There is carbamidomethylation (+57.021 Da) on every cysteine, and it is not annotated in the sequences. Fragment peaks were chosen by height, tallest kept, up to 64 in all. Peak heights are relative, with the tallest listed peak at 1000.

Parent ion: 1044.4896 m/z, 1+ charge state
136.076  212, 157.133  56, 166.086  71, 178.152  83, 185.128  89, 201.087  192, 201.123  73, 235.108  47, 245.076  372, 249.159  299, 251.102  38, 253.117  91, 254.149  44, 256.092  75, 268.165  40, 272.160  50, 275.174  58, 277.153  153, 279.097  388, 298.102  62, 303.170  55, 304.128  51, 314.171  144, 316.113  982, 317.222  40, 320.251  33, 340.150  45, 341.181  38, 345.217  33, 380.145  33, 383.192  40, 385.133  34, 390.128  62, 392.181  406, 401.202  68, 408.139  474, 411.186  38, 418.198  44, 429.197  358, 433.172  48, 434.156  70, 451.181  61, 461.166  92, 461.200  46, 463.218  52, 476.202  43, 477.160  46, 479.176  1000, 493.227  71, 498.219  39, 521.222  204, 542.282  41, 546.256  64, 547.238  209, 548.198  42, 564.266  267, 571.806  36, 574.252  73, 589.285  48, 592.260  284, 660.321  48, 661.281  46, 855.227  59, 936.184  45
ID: IYDEAISSF
P(correct): 99%
Alternatives: n/a
PTMs: none
Monoisotopic mass: 1043.4811 Da
Mass error: +1.1 ppm
Share of listed intensity explained: 64%
Cleavages seen: 7 of 8
Protein: Tubulin epsilon chain (TUBE1, Q9UJT0)
Location: 36-44
Species: Homo sapiens
Measured neutral mass: 1043.482 Da
Ion assignments: 136.076 -> imm Y; 166.086 -> y1; 235.108 -> y2-H2O; 249.159 -> a2; 253.117 -> y2; 254.149 -> AIS-H2O internal; 272.160 -> AIS internal; 277.153 -> b2; 298.102 -> DEA-H2O internal; 314.171 -> EAI internal; 316.113 -> DEA internal; 340.150 -> y3; 390.128 -> YDE-H2O internal; 392.181 -> b3; 401.202 -> EAIS internal; 408.139 -> YDE internal; 429.197 -> DEAI internal; 479.176 -> YDEA internal; 493.227 -> a4; 521.222 -> b4; 564.266 -> a5; 574.252 -> b5-H2O; 592.260 -> b5

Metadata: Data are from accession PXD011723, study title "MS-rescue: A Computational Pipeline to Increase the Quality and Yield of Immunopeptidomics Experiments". The sample material stems from Homo sapiens. The peptides were not produced by a protease digestion step. These spectra were measured on Orbitrap Fusion Lumos.